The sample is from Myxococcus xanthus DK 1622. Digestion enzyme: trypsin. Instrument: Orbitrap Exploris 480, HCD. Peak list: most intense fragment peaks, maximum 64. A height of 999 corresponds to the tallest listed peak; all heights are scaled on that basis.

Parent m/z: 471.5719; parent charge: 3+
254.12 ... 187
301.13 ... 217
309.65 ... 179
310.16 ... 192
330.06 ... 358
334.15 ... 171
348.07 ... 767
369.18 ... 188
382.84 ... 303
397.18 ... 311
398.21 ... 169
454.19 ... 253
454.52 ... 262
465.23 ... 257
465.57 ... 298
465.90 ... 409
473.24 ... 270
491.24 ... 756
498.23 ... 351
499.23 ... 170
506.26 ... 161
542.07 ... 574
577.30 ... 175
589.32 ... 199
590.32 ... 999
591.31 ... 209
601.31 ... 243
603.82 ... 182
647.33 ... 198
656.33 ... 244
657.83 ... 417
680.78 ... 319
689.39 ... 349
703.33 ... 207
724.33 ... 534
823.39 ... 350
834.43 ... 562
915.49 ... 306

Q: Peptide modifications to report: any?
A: Nope.

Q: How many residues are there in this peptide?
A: Number of residues: 13.

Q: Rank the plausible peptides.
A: TSAHTPEVVEQSK
Probability: 99%

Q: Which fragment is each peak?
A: y5 at 590.32, y4 at 491.24, b7 at 724.33, precursor-NH3 3+ at 465.90, b5 at 498.23, b8 at 823.39, y6 at 689.39, b4 at 397.18, y8 at 915.49, precursor-H2O 3+ at 465.57, y4-H2O at 473.24, y12 2+ at 656.33, y12-H2O 2+ at 647.33, y11-H2O 2+ at 603.82, y10 2+ at 577.30